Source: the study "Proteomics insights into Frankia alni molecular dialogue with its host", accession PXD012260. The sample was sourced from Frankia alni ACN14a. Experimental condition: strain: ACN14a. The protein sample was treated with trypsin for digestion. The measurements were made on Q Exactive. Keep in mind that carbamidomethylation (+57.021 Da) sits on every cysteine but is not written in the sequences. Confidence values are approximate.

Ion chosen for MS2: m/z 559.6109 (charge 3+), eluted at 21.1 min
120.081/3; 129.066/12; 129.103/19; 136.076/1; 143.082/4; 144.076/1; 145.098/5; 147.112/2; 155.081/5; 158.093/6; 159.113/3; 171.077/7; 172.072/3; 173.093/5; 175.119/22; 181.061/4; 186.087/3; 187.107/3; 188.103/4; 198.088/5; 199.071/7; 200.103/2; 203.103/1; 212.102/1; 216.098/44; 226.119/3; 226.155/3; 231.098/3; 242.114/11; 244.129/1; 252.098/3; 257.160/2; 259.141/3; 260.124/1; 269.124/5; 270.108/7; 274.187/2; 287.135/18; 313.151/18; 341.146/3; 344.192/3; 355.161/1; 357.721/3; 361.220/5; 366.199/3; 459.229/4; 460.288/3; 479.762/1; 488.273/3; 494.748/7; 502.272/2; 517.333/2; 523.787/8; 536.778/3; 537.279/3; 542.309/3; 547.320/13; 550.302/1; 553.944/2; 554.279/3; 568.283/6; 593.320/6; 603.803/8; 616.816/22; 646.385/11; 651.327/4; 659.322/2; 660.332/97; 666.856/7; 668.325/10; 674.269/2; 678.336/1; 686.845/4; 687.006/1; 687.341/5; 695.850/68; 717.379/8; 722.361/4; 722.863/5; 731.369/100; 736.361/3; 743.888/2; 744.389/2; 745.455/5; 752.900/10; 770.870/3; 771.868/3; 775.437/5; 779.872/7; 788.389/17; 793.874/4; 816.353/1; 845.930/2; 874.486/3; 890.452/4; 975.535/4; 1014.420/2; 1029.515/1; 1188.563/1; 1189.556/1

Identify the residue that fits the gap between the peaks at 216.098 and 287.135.
Observed 71.037, residue mass 71.037, matched to alanine (A).

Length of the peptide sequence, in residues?
Residues: 16.

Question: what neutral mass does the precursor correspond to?
1675.811 Da, from (m/z − 1.00728) × 3.

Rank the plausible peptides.
TNAASGERDEVSVSVR 0.99

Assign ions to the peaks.
143.08 AA internal | 158.09 y(1)-NH3 | 159.11 VS-CO internal | 175.12 y(1) | 186.09 NA internal | 187.11 VS internal | 188.10 a(2) | 198.09 b(2)-H2O | 199.07 b(2)-NH3 | 216.10 b(2) | 257.16 y(2)-NH3 | 259.14 a(3) | 269.12 b(3)-H2O | 270.11 b(3)-NH3 | 274.19 y(2) | 287.14 b(3) | 341.15 b(4)-NH3 | 344.19 y(3)-NH3 | 361.22 y(3) | 460.29 y(4) | 523.79 y(9)++ | 547.32 y(5) | 616.82 y(11)++ | 646.39 y(6) | 651.33 y(12)-H2O++ | 660.33 y(12)++ | 686.85 y(13)-H2O++ | 687.34 y(13)-NH3++ | 695.85 y(13)++ | 722.36 y(14)-H2O++ | 722.86 y(14)-H2O++ iso1 | 731.37 y(14)++ | 775.44 y(7) | 779.87 y(15)-NH3++ | 788.39 y(15)++ | 890.45 y(8) | 1014.42 b(10)-NH3

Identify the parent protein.
2-isopropylmalate synthase (leuA, Q0RDJ1), residues 470 to 485.

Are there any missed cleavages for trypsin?
No cut occurred after R8, so the count is 1.